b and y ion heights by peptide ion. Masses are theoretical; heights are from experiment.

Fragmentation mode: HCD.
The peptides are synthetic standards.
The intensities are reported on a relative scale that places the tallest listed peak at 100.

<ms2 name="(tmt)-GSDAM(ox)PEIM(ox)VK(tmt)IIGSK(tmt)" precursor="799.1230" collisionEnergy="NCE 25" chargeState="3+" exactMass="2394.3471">
<mz>287.1917 374.2237 376.2757 463.3078 489.2506 520.3292 552.3813 560.2878 601.9155 633.4133 707.3232 731.9752 825.4358 845.0229 881.9778 933.4185 938.5198 954.0591 967.0306 1010.5466 1011.5726</mz>
<intensity>6 6 25 13 100 48 15 15 12 42 28 28 22 44 28 14 31 68 9 14 15</intensity>
<ion>"b1" "b2" "y1" "y2" "b3" "y3" "y6(2+)" "b4" "y7(2+)" "y4" "b5" "y9(2+)" "b11(2+)" "y11(2+)" "b12(2+)" "b7" "b13(2+)" "y13(2+)" "b14(2+)" "b15(2+)" "y14(2+)"</ion>
</ms2>

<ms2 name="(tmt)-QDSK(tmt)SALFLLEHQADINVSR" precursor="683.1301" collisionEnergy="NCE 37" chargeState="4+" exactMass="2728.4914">
<mz>120.0811 175.1190 262.1510 358.2288 361.2194 451.7382 459.2765 473.2557 475.2623 520.2676 538.3110 584.7889 588.3464 594.8531 610.0172 641.3309 652.7034 668.3873 676.3824 703.3734 714.7247 724.9293 752.4194 753.0883 774.4105 781.4713 790.4337 791.4305 823.4565 845.9926 852.4672 902.4690 914.5221 1039.5280 1168.5706 1281.6545</mz>
<intensity>14 14 6 3 3 1 4 15 11 26 27 2 37 63 16 2 19 100 6 21 14 81 1 3 48 33 3 2 1 41 1 31 2 12 5 2</intensity>
<ion>"F immonium" "y1" "y2" "b1" "y3" "y8(2+)" "b4(2+)" "b2" "y4" "y9(2+)" "b6(2+)" "y10(2+)" "y5" "b7(2+)" "b12(3+)" "y11(2+)" "b13(3+)" "b8(2+)" "b14(3+)" "y6" "b15(3+)" "b9(2+)" "b16(3+)" "y18(3+)" "y7" "b10(2+)" "b17(3+)" "y19(3+)" "b18(3+)" "b11(2+)" "b19(3+)" "y8" "b12(2+)" "y9" "y10" "y11"</ion>
</ms2>

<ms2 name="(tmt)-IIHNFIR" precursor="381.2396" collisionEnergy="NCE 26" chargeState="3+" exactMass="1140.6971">
<mz>175.1190 288.2030 297.2023 343.2543 343.6903 354.2237 400.2323 427.7579 435.2714 456.3383 549.3143 593.3973 686.3733 799.4573</mz>
<intensity>16 12 36 40 13 30 4 7 33 100 82 10 7 2</intensity>
<ion>"y1" "y2" "b3(2+)" "b1" "y5(2+)" "b4(2+)" "y6(2+)" "b5(2+)" "y3" "b2" "y4" "b3" "y5" "y6"</ion>
</ms2>

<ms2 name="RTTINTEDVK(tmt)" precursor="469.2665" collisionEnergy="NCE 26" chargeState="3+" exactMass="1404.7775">
<mz>238.1757 344.1928 359.2037 376.2757 466.2276 472.2878 475.3441 586.3307 590.3711 687.3784 719.4137 816.4210 820.4614 931.4479</mz>
<intensity>7 11 10 100 4 26 42 45 95 31 9 10 4 26</intensity>
<ion>"y2(2+)" "b6(2+)" "b3" "y1" "b8(2+)" "b4" "y2" "b5" "y3" "b6" "y4" "b7" "y5" "b8"</ion>
</ms2>

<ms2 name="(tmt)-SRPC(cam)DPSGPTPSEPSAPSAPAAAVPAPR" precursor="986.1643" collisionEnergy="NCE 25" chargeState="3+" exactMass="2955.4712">
<mz>423.2105 425.2507 440.2616 473.3033 539.3300 543.7636 552.8116 588.3302 610.3671 642.8138 680.3726 734.8563 799.3775 836.9363 845.4137 847.9039 849.4941 891.4199 920.5312 926.9385 935.9865 964.4973 975.4648 1007.5632 1018.9809 1029.4985 1054.4994 1056.5397 1086.5200 1104.6160 1138.5444 1174.0630 1175.6531 1209.5815 1242.5948 1259.1157 1262.6852 1284.6204 1343.1606 1359.7379 1468.7052 1575.8125 1597.7478 1672.8654 1852.8698</mz>
<intensity>63 3 10 3 3 3 13 3 3 18 28 8 100 26 39 5 28 12 4 77 3 6 2 4 4 5 25 45 3 66 2 2 6 5 2 11 4 17 2 55 2 2 14 6 3</intensity>
<ion>"b5(2+)" "y9(2+)" "y4" "b2" "y5" "b8(2+)" "y12(2+)" "y13(2+)" "y6" "b10(2+)" "y15(2+)" "b12(2+)" "b13(2+)" "y18(2+)" "b5" "b14(2+)" "y9" "b15(2+)" "y10" "b16(2+)" "y20(2+)" "y21(2+)" "b17(2+)" "y11" "b18(2+)" "b7" "b19(2+)" "y23(2+)" "b8" "y12" "b21(2+)" "b22(2+)" "y13" "b23(2+)" "y26(2+)" "b24(2+)" "y14" "b10" "b26(2+)" "y15" "b12" "y17" "b13" "y18" "b16"</ion>
</ms2>

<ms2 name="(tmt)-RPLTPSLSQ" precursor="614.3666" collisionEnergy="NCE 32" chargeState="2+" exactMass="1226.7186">
<mz>147.0764 234.1084 347.1925 349.2315 386.2713 397.7579 434.2245 441.2740 497.8160 531.2773 541.3320 596.4081 632.3250 697.4558 842.4618 881.5406 994.6247 1081.6567</mz>
<intensity>64 84 6 11 29 4 2 53 71 33 100 4 6 23 7 32 36 27</intensity>
<ion>"y1" "y2" "y3" "b4(2+)" "b1" "b5(2+)" "y4" "b6(2+)" "b7(2+)" "y5" "b8(2+)" "b3" "y6" "b4" "y8" "b6" "b7" "b8"</ion>
</ms2>

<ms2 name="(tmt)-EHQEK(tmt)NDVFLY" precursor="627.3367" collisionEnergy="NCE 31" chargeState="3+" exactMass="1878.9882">
<mz>182.0812 295.1652 312.6688 359.2128 377.1901 442.2336 496.2717 555.8190 612.8405 624.3303 670.3539 719.8882 793.4224 849.9644</mz>
<intensity>14 11 5 5 5 3 17 6 6 2 100 70 72 9</intensity>
<ion>"y1" "y2" "b3(2+)" "b1" "b4(2+)" "y3" "b2" "b5(2+)" "b6(2+)" "b3" "b7(2+)" "b8(2+)" "b9(2+)" "b10(2+)"</ion>
</ms2>

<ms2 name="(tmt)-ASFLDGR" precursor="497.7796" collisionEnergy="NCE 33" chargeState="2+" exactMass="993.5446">
<mz>175.1190 232.1404 301.2073 347.1674 388.2393 535.3077 648.3918 694.3519 763.4188 820.4402</mz>
<intensity>5 100 5 1 4 9 6 3 38 2</intensity>
<ion>"y1" "y2" "b1" "y3" "b2" "b3" "b4" "y6" "b5" "b6"</ion>
</ms2>

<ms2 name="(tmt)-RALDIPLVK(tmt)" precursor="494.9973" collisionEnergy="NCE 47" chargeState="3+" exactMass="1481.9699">
<mz>193.6393 229.1579 285.6999 294.7177 343.2133 376.2757 386.2713 399.7554 448.2818 457.3084 475.3441 570.3925 588.4282 685.4194 798.5035</mz>
<intensity>12 10 7 2 100 29 5 3 4 2 19 3 8 16 2</intensity>
<ion>"b1(2+)" "b2(2+)" "b3(2+)" "y3(2+)" "b4(2+)" "y1" "b1" "b5(2+)" "b6(2+)" "b2" "y2" "b3" "y3" "b4" "b5"</ion>
</ms2>

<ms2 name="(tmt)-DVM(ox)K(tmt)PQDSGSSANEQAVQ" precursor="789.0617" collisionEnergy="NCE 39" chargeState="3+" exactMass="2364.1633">
<mz>147.0764 246.1448 345.1971 444.2656 474.7831 587.3387 644.8522 688.3682 716.8790 760.3950 803.9110 839.4296 896.4510 960.9723 961.4598 1025.0016</mz>
<intensity>100 29 38 11 55 16 40 11 21 20 26 28 24 12 12 6</intensity>
<ion>"y1" "y2" "b1" "b2" "b4(2+)" "b6(2+)" "b7(2+)" "b8(2+)" "b9(2+)" "b10(2+)" "b11(2+)" "b12(2+)" "b13(2+)" "b14(2+)" "y16(2+)" "b15(2+)"</ion>
</ms2>

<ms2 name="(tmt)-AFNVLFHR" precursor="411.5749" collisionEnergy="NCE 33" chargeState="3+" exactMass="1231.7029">
<mz>156.5926 175.1190 230.1268 286.6688 301.2073 312.1779 448.2757 459.2463 562.3187 572.3303 661.3871 671.3987 774.4711</mz>
<intensity>3 29 5 4 20 20 40 79 100 41 26 3 2</intensity>
<ion>"y2(2+)" "y1" "y3(2+)" "y4(2+)" "b1" "y2" "b2" "y3" "b3" "y4" "b4" "y5" "b5"</ion>
</ms2>

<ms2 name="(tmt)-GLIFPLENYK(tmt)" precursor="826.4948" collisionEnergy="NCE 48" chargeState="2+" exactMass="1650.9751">
<mz>287.1917 376.2757 400.2757 513.3598 539.3391 653.3820 660.4282 782.4246 895.5087 992.5614</mz>
<intensity>75 16 100 40 8 6 12 3 1 3</intensity>
<ion>"b1" "y1" "b2" "b3" "y2" "y3" "b4" "y4" "y5" "y6"</ion>
</ms2>